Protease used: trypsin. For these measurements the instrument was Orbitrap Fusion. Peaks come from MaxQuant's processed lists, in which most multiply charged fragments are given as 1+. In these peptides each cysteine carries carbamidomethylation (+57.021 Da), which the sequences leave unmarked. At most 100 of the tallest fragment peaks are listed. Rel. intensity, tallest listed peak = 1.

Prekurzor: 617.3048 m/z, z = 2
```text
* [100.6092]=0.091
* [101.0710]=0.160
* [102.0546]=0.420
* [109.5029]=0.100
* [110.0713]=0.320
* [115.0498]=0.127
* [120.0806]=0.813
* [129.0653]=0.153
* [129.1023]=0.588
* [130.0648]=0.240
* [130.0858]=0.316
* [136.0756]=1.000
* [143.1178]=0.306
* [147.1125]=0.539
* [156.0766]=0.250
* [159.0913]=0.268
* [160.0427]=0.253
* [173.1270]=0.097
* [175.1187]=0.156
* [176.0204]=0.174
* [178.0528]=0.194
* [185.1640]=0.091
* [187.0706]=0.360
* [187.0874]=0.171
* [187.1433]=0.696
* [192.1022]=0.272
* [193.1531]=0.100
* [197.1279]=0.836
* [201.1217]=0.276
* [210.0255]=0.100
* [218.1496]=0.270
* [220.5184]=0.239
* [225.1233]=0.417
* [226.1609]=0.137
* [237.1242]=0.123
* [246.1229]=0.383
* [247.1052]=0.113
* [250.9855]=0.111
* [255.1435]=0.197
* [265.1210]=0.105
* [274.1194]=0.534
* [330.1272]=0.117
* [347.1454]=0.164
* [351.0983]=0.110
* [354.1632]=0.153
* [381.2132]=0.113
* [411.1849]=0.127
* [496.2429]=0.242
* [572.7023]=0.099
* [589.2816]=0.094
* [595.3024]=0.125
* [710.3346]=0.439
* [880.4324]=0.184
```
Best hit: (pyro)-QIEGLDVDYAK
Certainty: 99%
Mods: cyclisation to pyroglutamate on the N-terminus
Error: +2.1 ppm
Bond coverage: 9 of 10
Stretches of unproven order: Q1-I2
Peak annotations: 147.1125: y1, 218.1496: y2, 381.2132: y3, 496.2429: y4, 595.3024: y5, 710.3346: y6, 880.4324: y8, 225.1233: b2, 354.1632: b3, 411.1849: b4, 129.1023: y1-H2O, 130.0858: y1-NH3, 201.1217: y2-NH3, 197.1279: a2, 330.1272: internal-DVD, 101.0710: imm Q, 102.0546: imm E, 136.0756: imm Y